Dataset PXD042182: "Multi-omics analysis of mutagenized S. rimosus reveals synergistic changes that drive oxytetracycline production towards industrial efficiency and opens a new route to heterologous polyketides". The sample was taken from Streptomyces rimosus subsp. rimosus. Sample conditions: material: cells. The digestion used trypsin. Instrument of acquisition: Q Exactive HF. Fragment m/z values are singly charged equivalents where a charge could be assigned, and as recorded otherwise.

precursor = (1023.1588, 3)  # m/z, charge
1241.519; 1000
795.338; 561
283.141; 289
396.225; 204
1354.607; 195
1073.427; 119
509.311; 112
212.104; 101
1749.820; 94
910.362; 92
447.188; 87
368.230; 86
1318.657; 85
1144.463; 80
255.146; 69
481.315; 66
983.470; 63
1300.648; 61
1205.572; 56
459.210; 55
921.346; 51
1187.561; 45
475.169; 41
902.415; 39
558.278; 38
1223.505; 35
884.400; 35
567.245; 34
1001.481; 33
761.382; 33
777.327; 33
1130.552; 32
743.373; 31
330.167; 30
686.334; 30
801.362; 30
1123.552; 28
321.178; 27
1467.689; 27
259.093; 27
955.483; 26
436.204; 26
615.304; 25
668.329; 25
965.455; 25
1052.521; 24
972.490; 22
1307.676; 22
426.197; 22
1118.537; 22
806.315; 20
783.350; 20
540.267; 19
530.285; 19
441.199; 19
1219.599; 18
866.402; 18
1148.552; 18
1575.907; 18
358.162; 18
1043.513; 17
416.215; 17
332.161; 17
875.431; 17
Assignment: SLEEVGADTVFGIPGGAILPAYDPMMDSSK
How sure: 99%
Modified residues: none
Elemental formula: C135H211N31O46S2
Theoretical neutral mass: 3066.4566 Da
Precursor error: -0.7 ppm
Explained intensity: 86%
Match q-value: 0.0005
Protein: Acetolactate synthase (ilvB2, A0ABY3YXL5)
Residues: 39-68
Matched peaks:
- 212.104: int. PGG
- 259.093: int. EE
- 283.141: int. PGGA
- 321.178: y3
- 330.167: b3
- 332.161: int. PAY
- 358.162: int. EEV
- 396.225: int. PGGAI
- 436.204: y4
- 441.199: b4-H2O
- 447.188: int. PAYD
- 459.210: b4
- 475.169: int. DPMM
- 509.311: int. PGGAIL
- 530.285: a5
- 540.267: b5-H2O
- 558.278: b5
- 567.245: y5
- 615.304: b6
- 668.329: b7-H2O
- 686.334: b7
- 777.327: y7-H2O
- 783.350: b8-H2O
- 795.338: y7
- 801.362: b8
- 866.402: y17-H2O 2+
- 884.400: b9-H2O
- 902.415: b9
- 910.362: y8
- 983.470: b10-H2O
- 1001.481: b10
- 1073.427: y9
- 1144.463: y10
- 1148.552: b11
- 1187.561: b12-H2O
- 1205.572: b12
- 1223.505: y11-H2O
- 1241.519: y11
- 1300.648: b13-H2O
- 1318.657: b13
- 1354.607: y12
- 1467.689: y13
- 1749.820: y17